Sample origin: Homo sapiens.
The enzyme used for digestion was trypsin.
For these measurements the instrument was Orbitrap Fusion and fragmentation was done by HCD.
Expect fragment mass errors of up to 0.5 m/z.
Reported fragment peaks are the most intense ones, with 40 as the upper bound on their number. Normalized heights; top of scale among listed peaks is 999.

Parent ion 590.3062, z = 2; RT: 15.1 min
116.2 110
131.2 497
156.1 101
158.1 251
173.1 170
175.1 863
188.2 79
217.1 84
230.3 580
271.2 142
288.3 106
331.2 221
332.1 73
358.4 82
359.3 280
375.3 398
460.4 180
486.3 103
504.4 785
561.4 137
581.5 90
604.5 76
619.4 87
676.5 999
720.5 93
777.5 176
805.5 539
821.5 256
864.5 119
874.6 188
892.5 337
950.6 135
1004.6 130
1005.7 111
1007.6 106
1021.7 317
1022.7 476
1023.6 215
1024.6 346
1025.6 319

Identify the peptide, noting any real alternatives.
[TMT6plex]-ETTDESLR
P(correct): 99%

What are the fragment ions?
{"175.1": "y1", "271.2": "y2-NH3", "288.3": "y2", "331.2": "a1", "358.4": "y3-NH3", "359.3": "b1", "375.3": "y3", "460.4": "b2", "486.3": "y4-H2O", "504.4": "y4", "561.4": "b3", "581.5": "prec-H2O²⁺", "619.4": "y5", "676.5": "b4", "720.5": "y6", "777.5": "a5", "805.5": "b5", "821.5": "y7", "864.5": "a6", "874.6": "b6-H2O", "892.5": "b6"}